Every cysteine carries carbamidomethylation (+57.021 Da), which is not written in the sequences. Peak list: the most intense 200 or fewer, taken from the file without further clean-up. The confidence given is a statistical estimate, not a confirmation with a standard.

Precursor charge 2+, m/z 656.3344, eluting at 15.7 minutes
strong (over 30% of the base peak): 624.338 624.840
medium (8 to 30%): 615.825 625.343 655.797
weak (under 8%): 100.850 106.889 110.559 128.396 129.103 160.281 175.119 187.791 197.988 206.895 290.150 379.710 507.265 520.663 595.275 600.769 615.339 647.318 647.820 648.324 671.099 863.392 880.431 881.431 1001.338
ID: KM[Oxidation]RPFEGFQR - strong
Formula: C58H90N18O15S
Calculated mass: 1310.6554 Da
Bond coverage: 3 of 9
Source protein: Heterogeneous nuclear ribonucleoprotein U-like protein 1 (HNRNPUL1, Q9BUJ2)
Residues: 517-526
Precursor neutral mass: 1310.654 Da
Annotation:
y1 175.12
y4 507.27
y7 880.43
y7-NH3 863.39
precursor-CH4SO 2+ 624.34
precursor-H2O 2+ 647.32
precursor-NH3 2+ 647.82
precursor-CH4SO 2+ M+1 624.84
precursor-CH4SO 2+ M+2 625.34
precursor-NH3 2+ M+1 648.32
y7 M+1 881.43

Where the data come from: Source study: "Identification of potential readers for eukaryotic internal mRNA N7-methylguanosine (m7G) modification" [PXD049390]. Source organism: Homo sapiens. The sample: strain: HepG2; material: cell lysate; extract: biotinylated RNA probe streptavidin pull-down; fraction: gel band 04. The peptides come from proteins digested with trypsin. Spectra were acquired on Orbitrap Fusion Lumos.